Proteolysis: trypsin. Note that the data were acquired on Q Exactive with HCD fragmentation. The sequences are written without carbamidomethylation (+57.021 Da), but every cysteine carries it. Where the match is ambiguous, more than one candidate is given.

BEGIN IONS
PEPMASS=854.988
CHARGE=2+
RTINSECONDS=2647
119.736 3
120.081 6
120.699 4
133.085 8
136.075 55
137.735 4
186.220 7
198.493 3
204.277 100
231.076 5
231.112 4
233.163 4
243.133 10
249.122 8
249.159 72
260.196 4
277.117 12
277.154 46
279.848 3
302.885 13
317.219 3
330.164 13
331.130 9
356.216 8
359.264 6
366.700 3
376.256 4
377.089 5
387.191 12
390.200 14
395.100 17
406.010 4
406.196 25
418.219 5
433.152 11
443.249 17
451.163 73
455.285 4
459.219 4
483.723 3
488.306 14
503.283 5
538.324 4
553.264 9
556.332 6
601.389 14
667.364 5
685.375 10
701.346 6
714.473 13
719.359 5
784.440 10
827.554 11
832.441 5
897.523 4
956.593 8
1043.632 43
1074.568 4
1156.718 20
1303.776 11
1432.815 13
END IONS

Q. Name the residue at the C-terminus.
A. The residue is lysine (K).

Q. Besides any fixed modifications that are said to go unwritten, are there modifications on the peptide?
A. Modifications to report: none.

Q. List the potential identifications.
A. YLEFISEIIIEVLK
Probability: 99%

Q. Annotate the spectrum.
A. 249.16 [a2] | 136.08 [immonium Y] | 277.15 [b2] | 1043.63 [y9] | 406.20 [b3] | 1156.72 [y10] | 443.25 [int. ISEI] | 488.31 [y4] | 601.39 [y5] | 390.20 [int. LEF] | 714.47 [y6] | 1432.82 [y12] | 330.16 [int. ISE] | 277.12 [int. EF] | 1303.78 [y11] | 827.55 [y7] | 243.13 [int. LE] | 553.26 [b4] | 956.59 [y8] | 356.22 [int. EII] | 249.12 [int. EF-CO] | 120.08 [immonium F] | 359.26 [y3] | 503.28 [int. LEFI] | 260.20 [y2] | 455.29 [int. IIEV]

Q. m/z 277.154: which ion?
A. Assignment for m/z 277.154: b2, i.e. the first 2 residues (YL), charge 1+.

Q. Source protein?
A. Myoglobin (Mb, P04247), residues 104 to 117.

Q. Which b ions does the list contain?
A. b2, b3 and b4.

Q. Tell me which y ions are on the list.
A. y2, y3, y4, y5, y6, y7, y8, y9, y10, y11 and y12.